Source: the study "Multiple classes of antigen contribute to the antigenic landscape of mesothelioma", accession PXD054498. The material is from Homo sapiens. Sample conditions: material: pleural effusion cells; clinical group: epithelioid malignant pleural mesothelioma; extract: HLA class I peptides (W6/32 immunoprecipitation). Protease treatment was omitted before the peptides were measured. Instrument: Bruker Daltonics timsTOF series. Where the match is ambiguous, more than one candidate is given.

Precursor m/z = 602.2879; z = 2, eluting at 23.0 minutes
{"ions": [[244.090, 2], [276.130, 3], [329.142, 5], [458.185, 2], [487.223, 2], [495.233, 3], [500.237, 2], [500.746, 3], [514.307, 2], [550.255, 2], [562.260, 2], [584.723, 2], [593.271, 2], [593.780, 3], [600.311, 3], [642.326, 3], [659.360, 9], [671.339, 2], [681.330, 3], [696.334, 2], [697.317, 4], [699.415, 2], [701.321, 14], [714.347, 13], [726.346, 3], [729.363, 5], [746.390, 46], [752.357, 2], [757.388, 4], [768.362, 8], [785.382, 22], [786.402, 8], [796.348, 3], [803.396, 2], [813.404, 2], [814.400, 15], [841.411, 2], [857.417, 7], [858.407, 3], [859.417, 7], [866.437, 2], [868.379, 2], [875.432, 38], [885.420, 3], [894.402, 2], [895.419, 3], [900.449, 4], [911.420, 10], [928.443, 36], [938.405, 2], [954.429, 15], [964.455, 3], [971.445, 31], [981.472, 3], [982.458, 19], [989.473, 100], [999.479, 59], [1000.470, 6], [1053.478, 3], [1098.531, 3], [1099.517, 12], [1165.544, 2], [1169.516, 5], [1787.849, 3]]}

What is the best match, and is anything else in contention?
DVNESRINAW [99%]

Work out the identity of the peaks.
| m/z | ion |
|---|---|
| 244.090 | internal-NE |
| 276.130 | y2+ |
| 329.142 | b3+ |
| 458.185 | b4+ |
| 487.223 | internal-NESR |
| 593.780 | precursor-NH3++ |
| 642.326 | y5-NH3+ |
| 659.360 | y5+ |
| 701.321 | b6+ |
| 729.363 | y6-NH3+ |
| 746.390 | y6+ |
| 786.402 | a7+ |
| 814.400 | b7+ |
| 857.417 | y7-H2O+ |
| 858.407 | y7-NH3+ |
| 875.432 | y7+ |
| 900.449 | a8+ |
| 911.420 | b8-NH3+ |
| 928.443 | b8+ |
| 981.472 | b9-H2O+ |
| 982.458 | b9-NH3+ |
| 989.473 | y8+ |
| 999.479 | b9+ |
| 1000.470 | b9+ M+1 |

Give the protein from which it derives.
UDP-glucose 6-dehydrogenase (UGDH, O60701), residues 36 to 45.

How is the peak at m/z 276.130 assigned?
m/z 276.130 is labelled y2+, which refers to the last 2 residues (AW), charge 1+.

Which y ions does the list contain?
y2, y5, y6, y7 and y8.

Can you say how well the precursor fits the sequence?
The expected m/z is 602.2913, making the error -5.6 ppm.